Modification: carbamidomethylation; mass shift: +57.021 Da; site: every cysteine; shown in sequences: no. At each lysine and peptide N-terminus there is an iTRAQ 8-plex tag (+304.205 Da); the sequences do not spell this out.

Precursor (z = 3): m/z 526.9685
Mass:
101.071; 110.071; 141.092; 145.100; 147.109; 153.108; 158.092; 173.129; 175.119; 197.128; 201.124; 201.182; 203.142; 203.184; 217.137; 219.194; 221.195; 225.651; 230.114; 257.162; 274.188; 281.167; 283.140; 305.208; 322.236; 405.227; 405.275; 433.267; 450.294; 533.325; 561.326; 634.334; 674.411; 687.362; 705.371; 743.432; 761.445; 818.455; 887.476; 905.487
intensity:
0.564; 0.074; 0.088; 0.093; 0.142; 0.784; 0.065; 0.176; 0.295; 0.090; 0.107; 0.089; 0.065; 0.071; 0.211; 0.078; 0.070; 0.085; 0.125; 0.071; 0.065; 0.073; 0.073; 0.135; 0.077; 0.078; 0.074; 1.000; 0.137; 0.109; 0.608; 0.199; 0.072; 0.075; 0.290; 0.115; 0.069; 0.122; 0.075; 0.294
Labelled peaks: 175.119 is y1; 274.188 is y2; 405.227 is y3; 634.334 is y5; 705.371 is y6; 818.455 is y7; 905.487 is y8; 433.267 is b1; 561.326 is b2; 674.411 is b3; 761.445 is b4; 158.092 is y1-NH3; 257.162 is y2-NH3; 687.362 is y6-H2O; 887.476 is y8-H2O; 743.432 is b4-H2O; 405.275 is a1; 173.129 is int. IS-CO; 201.124 is int. IS; 230.114 is int. TQ; 101.071 is imm Q
Possible identities:
* QQISLATQMVR (99%)
Mods: only the fixed ones | Mass error: -1.9 ppm | Intensity explained: 64% | Cleavages seen: 9 of 10 | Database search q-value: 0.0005 | Observed mass: 1577.884 Da | Residues whose order the peaks leave open: T7-Q8

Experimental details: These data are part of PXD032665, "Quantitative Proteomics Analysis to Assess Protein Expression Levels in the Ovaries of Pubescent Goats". In terms of species, the sample is from Capra hircus. Conditions of this sample: strain: Anhui white goat; material: ovary; itraq mix: prepubertal and pubertal ovaries. Protein cleavage by trypsin. MS used: Q Exactive HF.